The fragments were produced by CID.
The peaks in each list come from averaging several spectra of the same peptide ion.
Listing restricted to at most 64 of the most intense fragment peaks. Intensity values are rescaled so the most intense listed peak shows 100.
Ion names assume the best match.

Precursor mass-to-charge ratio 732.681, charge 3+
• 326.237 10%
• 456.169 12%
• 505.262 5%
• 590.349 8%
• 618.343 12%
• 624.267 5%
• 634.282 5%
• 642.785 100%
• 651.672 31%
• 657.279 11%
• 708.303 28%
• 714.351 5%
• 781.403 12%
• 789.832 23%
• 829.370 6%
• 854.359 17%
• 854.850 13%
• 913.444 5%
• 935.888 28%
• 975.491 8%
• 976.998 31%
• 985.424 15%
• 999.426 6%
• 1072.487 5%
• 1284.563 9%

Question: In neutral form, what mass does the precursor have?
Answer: Neutral mass = 3 × (m/z − 1.00728) = 2195.021 Da.

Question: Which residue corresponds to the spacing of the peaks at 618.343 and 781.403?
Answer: The gap is 163.060, which matches tyrosine (Y), residue mass 163.063.

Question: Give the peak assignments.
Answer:
- 714.351: y_6
- 829.370: y_7
- 1072.487: y_10
- 1284.563: y_12
- 642.785: y_12^2
- 708.303: y_13^2
- 789.832: y_14^2
- 854.359: y_15^2
- 935.888: y_16^2
- 624.267: y_16^3
- 985.424: y_17^2
- 657.279: y_17^3
- 326.237: b_3
- 618.343: b_5
- 781.403: b_6
- 634.282: y_12-NH3^2
- 590.349: a_5
- 456.169: int(YEY)
- 505.262: int(LVYE)
- 854.850: y_15^2+i

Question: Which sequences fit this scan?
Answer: {"LLVYEYMPN(+0.98)GSVDDHLSSR": 0.99}